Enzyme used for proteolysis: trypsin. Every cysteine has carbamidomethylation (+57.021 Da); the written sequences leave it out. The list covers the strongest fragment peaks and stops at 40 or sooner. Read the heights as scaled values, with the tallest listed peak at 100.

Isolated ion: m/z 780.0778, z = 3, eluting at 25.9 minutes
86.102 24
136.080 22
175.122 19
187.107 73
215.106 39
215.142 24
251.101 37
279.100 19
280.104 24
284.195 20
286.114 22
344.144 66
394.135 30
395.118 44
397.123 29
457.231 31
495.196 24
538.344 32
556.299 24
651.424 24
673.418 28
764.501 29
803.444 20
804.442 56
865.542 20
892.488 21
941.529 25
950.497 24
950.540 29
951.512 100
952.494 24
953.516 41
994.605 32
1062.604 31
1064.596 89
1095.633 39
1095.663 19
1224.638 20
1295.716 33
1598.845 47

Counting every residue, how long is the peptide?
Residue count: 21.

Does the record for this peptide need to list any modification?
Yes, modified as follows: deamidation on N8.

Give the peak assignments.
175.122 (y1); 538.344 (y4); 651.424 (y5); 764.501 (y6); 994.605 (y8); 1095.663 (y9); 1295.716 (y11); 1598.845 (y14); 941.529 (y17^2+); 215.106 (b2); 344.144 (b3); 457.231 (b4); 556.299 (b5); 187.107 (a2); 284.195 (internal-IVA)

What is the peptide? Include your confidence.
DVEIVAIN(+0.98)STAETETLLHLIR
Chance of being right: 95%
Other possibilities: nothing close

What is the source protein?
Type I glyceraldehyde-3-phosphate dehydrogenase (gap, A0A7K1NZP3, Helicobacter pylori), residues 26 to 46.

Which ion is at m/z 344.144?
The peak at m/z 344.144 comes from b3, that is, the first 3 residues (DVE), charge 1+.